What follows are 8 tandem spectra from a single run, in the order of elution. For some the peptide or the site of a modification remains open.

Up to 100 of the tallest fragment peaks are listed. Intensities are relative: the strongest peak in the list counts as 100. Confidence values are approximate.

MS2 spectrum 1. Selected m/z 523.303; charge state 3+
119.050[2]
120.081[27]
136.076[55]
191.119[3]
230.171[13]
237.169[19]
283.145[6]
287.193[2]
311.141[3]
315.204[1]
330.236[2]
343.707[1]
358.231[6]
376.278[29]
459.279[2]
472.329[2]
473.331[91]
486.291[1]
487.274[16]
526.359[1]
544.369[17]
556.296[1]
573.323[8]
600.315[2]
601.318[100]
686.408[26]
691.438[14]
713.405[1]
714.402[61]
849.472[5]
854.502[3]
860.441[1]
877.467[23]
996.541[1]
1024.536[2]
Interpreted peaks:
b(4)	601.318
y(2)	473.331
b(5)	714.402
immonium Y	136.076
y(1)	376.278
immonium F	120.081
a(5)	686.408
b(6)	877.467
y(2)^2	237.169
y(3)	544.369
b(3)	487.274
y(4)	691.438
whole tag	230.171
a(4)	573.323
int. YF-CO	283.145
b(2)	358.231
a(6)	849.472
int. YF	311.141
y(5)	854.502
a(3)	459.279
b(7)	1024.536
a(2)	330.236
b(1)	287.193
y(3)-H2O	526.359
a(7)	996.541
b(6)-NH3	860.441
Top hit: [+229.1629]-GAQ[+0.9840]NIYFAPK[+229.1629]
Posterior probability: 70%
Other candidates: [+229.1629]-GAQN[+0.9840]IYFAPK[+229.1629] 30%
Neutral mass: 1566.887 Da

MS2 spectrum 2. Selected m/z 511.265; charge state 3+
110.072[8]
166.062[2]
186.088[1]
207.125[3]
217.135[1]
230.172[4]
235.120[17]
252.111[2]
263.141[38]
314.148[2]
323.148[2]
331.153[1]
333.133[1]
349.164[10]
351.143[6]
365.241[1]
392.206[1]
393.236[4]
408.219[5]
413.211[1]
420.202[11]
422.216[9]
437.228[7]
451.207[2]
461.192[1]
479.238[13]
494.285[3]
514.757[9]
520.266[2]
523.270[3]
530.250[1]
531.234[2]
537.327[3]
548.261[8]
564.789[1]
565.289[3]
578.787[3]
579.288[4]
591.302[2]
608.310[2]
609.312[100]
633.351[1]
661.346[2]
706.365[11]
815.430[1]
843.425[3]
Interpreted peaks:
b(3)	609.312
y(2)	263.141
int. PH	235.120
b(6)^2	479.238
b(4)	706.365
int. PHNA	420.202
int. PHN	349.164
b(7)^2	514.757
b(5)^2	422.216
int. PHNAQ	548.261
immonium H	110.072
whole tag	230.172
b(8)^2+i	579.288
b(1)	393.236
int. PH-CO	207.125
b(8)^2	578.787
b(2)	494.285
b(5)	843.425
int. NAQ	314.148
int. HN	252.111
int. HNAQ	451.207
b(3)-H2O	591.302
int. PHNAQL	661.346
int. HNA	323.148
a(1)	365.241
int. NA	186.088
a(5)	815.430
b(5)-H2O^2	413.211
Top hit: [+229.1629]-YTDPHNAQLPF
Posterior probability: 99%
PTMs: a TMT 6/10/11-plex tag on the N-terminus | Elemental formula: C68[13C]4H103N16[15N]O20 | Cleavages seen: 9 of 10 | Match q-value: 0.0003 | Neutral mass: 1530.773 Da | Order not shown by the fragments: P10-F11

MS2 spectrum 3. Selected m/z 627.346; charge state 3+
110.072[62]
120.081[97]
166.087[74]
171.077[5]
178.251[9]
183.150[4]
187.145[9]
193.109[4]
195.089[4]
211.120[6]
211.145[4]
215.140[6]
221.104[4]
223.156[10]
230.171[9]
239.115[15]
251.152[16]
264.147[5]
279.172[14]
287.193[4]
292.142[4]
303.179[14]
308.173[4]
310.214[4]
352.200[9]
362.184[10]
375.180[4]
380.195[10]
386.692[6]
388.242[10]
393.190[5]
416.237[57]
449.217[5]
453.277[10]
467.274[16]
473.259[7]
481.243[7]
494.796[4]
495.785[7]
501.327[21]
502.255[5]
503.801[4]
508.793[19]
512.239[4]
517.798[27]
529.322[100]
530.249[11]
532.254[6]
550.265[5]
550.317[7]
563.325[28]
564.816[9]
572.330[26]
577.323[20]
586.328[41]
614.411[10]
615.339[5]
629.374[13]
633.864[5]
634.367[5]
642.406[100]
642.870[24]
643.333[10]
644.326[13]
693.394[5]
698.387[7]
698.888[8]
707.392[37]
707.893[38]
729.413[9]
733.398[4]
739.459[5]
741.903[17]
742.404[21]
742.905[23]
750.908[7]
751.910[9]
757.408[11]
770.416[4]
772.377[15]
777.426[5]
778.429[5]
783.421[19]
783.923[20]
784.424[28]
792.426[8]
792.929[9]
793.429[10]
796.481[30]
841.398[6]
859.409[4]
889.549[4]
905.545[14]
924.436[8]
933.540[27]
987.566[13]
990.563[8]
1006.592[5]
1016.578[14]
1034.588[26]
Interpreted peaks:
b(4)	642.406
b(3)	529.322
immonium F	120.081
y(1)	166.087
immonium H	110.072
b(2)	416.237
b(9)^2	586.328
b(11)^2+i	707.893
b(11)^2	707.392
b(6)	796.481
b(7)	933.540
b(8)^2	517.798
b(8)	1034.588
b(10)^2	642.870
b(12)-H2O^2+2i	742.905
a(3)	501.327
b(12)-H2O^2+i	742.404
b(9)-H2O^2	577.323
b(8)-H2O^2	508.793
b(12)-H2O^2	741.903
b(7)^2	467.274
int. HL	251.152
int. HT	239.115
y(2)	279.172
a(7)	905.545
b(8)-H2O	1016.578
int. PGHTH	530.249
int. HL-CO	223.156
int. EILP	453.277
b(13)-H2O^2+2i	793.429
a(4)	614.411
int. HLE-H2O	362.184
a(2)	388.242
int. HLE	380.195
int. PGHTHL	643.333
b(13)-H2O^2+i	792.929
whole tag	230.171
int. TL-CO	187.145
int. THL	352.200
b(11)-H2O^2+i	698.888
b(13)-H2O^2	792.426
int. THLE	481.243
b(12)^2	750.908
b(11)-H2O^2	698.387
int. TL	215.140
int. HT-CO	211.120
int. PGHT	393.190
a(8)	1006.592
b(10)-H2O^2+i	634.367
b(10)-H2O^2	633.864
b(5)	739.459
int. HT-H2O	221.104
int. LP	211.145
int. LP-CO	183.150
int. GH	195.089
b(1)	287.193
int. PGH	292.142
Top hit: [+229.1629]-GEILPGHTHLESTLF
Posterior probability: 99%
PTMs: a TMT 6/10/11-plex tag on the N-terminus | Elemental formula: C83[13C]4H135N20[15N]O25 | Cleavages seen: 14 of 14 | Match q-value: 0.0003 | Neutral mass: 1879.016 Da | Order not shown by the fragments: none

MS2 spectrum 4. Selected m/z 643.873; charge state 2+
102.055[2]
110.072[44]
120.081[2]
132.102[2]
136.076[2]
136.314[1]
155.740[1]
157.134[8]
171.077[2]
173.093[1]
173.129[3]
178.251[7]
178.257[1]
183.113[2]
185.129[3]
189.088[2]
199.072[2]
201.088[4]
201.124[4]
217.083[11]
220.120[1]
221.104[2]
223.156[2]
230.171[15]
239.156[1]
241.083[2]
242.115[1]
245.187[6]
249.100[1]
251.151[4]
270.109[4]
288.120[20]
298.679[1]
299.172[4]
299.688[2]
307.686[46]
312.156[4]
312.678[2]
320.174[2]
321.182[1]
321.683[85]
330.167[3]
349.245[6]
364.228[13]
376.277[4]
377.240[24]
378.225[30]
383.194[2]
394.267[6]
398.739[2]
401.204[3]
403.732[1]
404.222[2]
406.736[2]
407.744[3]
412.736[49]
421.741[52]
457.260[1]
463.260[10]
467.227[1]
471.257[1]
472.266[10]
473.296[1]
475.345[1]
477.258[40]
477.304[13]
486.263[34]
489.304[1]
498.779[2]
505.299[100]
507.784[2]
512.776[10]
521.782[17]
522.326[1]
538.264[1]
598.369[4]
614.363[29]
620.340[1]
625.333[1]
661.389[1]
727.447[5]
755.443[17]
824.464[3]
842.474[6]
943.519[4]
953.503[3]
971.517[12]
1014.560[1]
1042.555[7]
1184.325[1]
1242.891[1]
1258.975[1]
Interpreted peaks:
b(2)	505.299
b(5)^2	421.741
b(5)-H2O^2	412.736
immonium H	110.072
b(6)-H2O^2	477.258
b(6)^2	486.263
b(4)^2	378.225
a(3)	614.363
b(1)	377.240
int. SEA	288.120
b(4)	755.443
b(7)^2	521.782
whole tag	230.171
a(2)	477.304
b(6)	971.517
int. SE	217.083
b(7)-H2O^2	512.776
int. AL-CO	157.134
b(7)	1042.555
b(5)	842.474
a(1)	349.245
y(2)	245.187
a(4)	727.447
int. SEA-H2O	270.109
int. EA	201.088
int. LS	201.124
int. HL	251.151
int. LSE-H2O	312.156
a(6)	943.519
int. LSE	330.167
int. AL	185.129
b(6)-H2O	953.503
b(5)-H2O	824.464
int. LSEA	401.204
int. LS-CO	173.129
int. HL-CO	223.156
int. LS-H2O	183.113
y(1)	132.102
int. SE-CO	189.088
immonium F	120.081
int. SE-H2O	199.072
immonium E	102.055
a(7)	1014.560
b(3)-NH3	625.333
int. HLSE	467.227
int. EA-CO	173.093
Top hit: [+229.1629]-FQHLSEALL
Posterior probability: 99%
PTMs: a TMT 6/10/11-plex tag on the N-terminus | Elemental formula: C57[13C]4H96N13[15N]O16 | Cleavages seen: 7 of 8 | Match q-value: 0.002 | Neutral mass: 1285.731 Da | Order not shown by the fragments: H3-L4

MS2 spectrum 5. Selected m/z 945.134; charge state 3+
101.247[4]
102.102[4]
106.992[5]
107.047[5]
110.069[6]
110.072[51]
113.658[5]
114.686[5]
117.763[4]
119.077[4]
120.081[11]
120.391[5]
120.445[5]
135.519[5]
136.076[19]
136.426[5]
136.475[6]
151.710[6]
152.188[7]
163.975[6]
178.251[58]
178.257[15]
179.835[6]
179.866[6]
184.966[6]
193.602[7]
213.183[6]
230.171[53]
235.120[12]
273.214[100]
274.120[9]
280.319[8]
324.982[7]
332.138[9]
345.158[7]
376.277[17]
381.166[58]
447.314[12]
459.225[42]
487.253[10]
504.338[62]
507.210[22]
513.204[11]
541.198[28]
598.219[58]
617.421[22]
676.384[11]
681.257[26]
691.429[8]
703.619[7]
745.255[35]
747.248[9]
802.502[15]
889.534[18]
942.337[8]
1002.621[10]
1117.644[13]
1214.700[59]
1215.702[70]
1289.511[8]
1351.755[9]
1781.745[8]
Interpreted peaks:
y(10)+i	1215.702
y(3)	504.338
y(10)	1214.700
b(3)	598.219
b(1)	381.166
whole tag	230.171
immonium H	110.072
b(4)	745.255
b(2)	541.198
b(4)-CH4SO	681.257
y(4)	617.421
immonium Y	136.076
y(7)	889.534
y(1)	376.277
y(6)	802.502
y(9)	1117.644
int. HP	235.120
y(2)	447.314
a(2)	513.204
y(11)^2	676.384
immonium F	120.081
y(8)	1002.621
y(11)	1351.755
b(7)-H2O	942.337
Top hit: [+229.1629]-C[+47.9847]C[+57.0215]GM[+15.9949]AGSFYLVHPDLSGQIGAK[+229.1629]
Posterior probability: 90%
PTMs: a TMT 6/10/11-plex tag on the N-terminus, trioxidation on C1, carbamidomethylation on C2, oxidation on M4 and a TMT 6/10/11-plex tag on K22 | Elemental formula: C116[13C]8H195N29[15N]2O38S3 | Cleavages seen: 14 of 21 | Neutral mass: 2832.380 Da | Order not shown by the fragments: A5-V11, G17-Q18

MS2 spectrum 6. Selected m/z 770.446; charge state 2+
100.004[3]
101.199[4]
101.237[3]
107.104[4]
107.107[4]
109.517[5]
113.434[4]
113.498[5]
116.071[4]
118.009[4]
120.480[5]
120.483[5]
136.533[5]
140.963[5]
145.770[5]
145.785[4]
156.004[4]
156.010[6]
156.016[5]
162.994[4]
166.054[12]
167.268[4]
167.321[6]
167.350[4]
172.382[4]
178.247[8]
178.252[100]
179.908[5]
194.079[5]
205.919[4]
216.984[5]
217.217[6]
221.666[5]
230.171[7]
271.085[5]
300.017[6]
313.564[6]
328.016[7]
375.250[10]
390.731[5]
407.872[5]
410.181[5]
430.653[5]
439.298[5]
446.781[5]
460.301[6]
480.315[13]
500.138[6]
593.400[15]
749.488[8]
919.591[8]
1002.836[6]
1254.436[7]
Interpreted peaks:
b(3)	593.400
b(2)	480.315
y(1)	166.054
b(5)	749.488
b(7)	919.591
whole tag	230.171
b(7)^2	460.301
Top hit: [+229.1629]-HLLVGLGLNEVM[+15.9949]
Posterior probability: 65%
Neutral mass: 1538.877 Da

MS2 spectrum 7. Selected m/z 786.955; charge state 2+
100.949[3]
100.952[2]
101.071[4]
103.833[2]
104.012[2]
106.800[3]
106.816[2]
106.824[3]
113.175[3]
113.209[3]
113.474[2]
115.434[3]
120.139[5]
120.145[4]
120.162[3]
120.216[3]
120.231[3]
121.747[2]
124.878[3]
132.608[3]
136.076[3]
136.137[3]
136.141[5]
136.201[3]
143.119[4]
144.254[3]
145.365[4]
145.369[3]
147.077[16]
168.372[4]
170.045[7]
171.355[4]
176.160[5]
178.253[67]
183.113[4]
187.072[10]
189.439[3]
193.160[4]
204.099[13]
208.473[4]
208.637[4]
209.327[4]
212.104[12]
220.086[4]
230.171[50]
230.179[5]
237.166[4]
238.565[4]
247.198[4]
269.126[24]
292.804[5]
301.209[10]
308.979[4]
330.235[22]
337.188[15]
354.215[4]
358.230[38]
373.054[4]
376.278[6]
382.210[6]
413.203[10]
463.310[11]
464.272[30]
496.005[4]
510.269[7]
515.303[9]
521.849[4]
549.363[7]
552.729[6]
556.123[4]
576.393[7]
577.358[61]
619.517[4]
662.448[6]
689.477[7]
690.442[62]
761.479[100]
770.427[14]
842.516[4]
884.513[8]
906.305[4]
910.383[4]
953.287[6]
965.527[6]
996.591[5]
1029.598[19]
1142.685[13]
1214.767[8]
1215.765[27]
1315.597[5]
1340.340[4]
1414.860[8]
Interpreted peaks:
b(5)	761.479
b(4)	690.442
b(3)	577.358
whole tag	230.171
b(2)	464.272
int. PNG	269.126
b(8)	1029.598
y(1)	147.077
y(2)	204.099
b(9)	1142.685
b(1)	301.209
y(2)-NH3	187.072
int. PNGLQ	510.269
a(3)	549.363
a(4)	662.448
int. PNGL	382.210
immonium Q	101.071
immonium Y	136.076
Top hit: [+229.1629]-AYILAPNGLQVGQ
Posterior probability: 99%
PTMs: a TMT 6/10/11-plex tag on the N-terminus | Elemental formula: C69[13C]4H118N17[15N]O20 | Cleavages seen: 9 of 12 | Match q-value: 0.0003 | Neutral mass: 1571.895 Da | Order not shown by the fragments: P6-G8, Q10-V11

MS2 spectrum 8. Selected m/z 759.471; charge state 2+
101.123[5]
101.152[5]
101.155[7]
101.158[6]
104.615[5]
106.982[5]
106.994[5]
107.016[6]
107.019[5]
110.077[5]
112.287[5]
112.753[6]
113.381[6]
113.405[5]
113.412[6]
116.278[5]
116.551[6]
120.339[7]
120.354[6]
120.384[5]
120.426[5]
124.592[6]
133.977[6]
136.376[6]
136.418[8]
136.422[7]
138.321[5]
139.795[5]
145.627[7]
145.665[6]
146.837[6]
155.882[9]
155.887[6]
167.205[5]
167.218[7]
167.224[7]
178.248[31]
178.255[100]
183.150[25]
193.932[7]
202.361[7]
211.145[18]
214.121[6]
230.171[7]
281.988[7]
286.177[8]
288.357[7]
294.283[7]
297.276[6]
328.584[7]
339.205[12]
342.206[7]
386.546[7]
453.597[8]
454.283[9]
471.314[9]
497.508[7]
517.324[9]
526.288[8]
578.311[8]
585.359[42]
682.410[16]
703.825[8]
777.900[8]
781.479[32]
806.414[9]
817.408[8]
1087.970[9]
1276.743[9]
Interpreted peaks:
b(4)	585.359
b(6)	781.479
b(5)	682.410
b(3)	471.314
y(3)	286.177
whole tag	230.171
Top hit: [+229.1629]-LGANPVPIQIPIG
Posterior probability: 55%
Neutral mass: 1516.927 Da

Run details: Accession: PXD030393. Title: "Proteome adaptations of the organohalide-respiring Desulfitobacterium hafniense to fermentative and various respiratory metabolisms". Source species: Desulfitobacterium hafniense DCB-2. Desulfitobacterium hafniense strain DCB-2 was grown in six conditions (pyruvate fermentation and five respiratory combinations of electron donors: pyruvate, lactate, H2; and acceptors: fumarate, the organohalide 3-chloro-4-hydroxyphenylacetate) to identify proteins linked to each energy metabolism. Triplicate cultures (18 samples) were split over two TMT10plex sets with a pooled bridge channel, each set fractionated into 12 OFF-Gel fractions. Sample details: strain: DCB-2; material: cells; extract: OFF-Gel peptide fraction; fraction: 04. Protease for the digest: trypsin. For these measurements the instrument was Orbitrap Fusion Lumos and fragmentation was done by HCD.